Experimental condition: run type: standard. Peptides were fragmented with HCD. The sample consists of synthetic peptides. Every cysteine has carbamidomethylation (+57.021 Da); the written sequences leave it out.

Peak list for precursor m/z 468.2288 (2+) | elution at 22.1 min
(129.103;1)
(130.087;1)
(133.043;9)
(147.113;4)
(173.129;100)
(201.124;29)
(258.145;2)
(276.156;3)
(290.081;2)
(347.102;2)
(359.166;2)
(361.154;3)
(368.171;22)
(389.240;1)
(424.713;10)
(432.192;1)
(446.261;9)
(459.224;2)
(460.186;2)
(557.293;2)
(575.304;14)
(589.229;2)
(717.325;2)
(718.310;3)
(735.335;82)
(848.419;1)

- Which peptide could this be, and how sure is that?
  - SLCEGLEK | near certain, 99%

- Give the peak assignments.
  147.113 (y1), 276.156 (y2), 389.240 (y3), 446.261 (y4), 575.304 (y5), 735.335 (y6), 368.171 (y6++), 848.419 (y7), 424.713 (y7++), 201.124 (b2), 361.154 (b3), 129.103 (y1-H2O), 130.087 (y1-NH3), 258.145 (y2-H2O), 557.293 (y5-H2O), 717.325 (y6-H2O), 718.310 (y6-NH3), 359.166 (y6-H2O++), 173.129 (a2), 459.224 (parent-H2O++), 290.081 (CE internal), 347.102 (CEG internal), 460.186 (LCEG internal), 133.043 (Imm-C(cam))

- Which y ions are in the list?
  y1, y2, y3, y4, y5, y6 and y7.

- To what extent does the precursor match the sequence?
  m/z calculated: 468.2288. Resulting error: +0.1 ppm.

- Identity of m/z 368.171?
  Ion: y6++. m/z: 368.171. Corresponds to the last 6 residues (CEGLEK), charge 2+.

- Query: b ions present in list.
  b2 and b3.